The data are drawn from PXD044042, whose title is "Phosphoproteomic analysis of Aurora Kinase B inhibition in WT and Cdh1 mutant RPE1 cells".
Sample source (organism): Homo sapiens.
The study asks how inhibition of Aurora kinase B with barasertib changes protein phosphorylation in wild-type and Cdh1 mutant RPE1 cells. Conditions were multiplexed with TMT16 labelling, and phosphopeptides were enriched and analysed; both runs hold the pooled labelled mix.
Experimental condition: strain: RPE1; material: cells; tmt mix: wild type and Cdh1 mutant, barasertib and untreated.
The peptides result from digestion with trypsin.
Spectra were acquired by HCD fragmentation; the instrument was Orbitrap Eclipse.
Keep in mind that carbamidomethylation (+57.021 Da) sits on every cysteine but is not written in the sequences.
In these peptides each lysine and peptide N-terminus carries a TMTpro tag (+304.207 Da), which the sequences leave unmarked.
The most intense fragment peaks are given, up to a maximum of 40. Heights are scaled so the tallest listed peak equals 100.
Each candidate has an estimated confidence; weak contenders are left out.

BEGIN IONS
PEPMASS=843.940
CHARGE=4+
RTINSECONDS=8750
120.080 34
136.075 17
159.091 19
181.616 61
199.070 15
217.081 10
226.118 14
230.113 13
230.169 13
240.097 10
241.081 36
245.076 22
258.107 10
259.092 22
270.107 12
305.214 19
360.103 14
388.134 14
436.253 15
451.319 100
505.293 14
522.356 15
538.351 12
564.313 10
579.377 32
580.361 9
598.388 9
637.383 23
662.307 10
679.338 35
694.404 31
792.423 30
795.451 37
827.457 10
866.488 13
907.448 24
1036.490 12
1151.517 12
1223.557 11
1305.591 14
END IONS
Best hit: MQDLDEDATLTQLATAWVSLATGGEK
ID confidence: secure
PTMs: only the fixed ones; Formula: C134[13C]14H240N32[15N]4O50S; Calculated monoisotopic mass: 3371.7416 Da; Share of listed intensity explained: 56%; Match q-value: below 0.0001; Observed mass: 3371.731 Da; Order taken from the database: A8-L20
Peaks accounted for: imm W 159.091; DE-CO internal 217.081; TQ internal 230.113; DE internal 245.076; whole tag 305.214; DED internal 360.103; b1 436.253; y1 451.319; b2 564.313; y2 580.361; y3 637.383; b3-NH3 662.307; b3 679.338; y4 694.404; b4 792.423; y5 795.451; y6 866.488; b5 907.448; b6 1036.490; b7 1151.517; b9-H2O 1305.591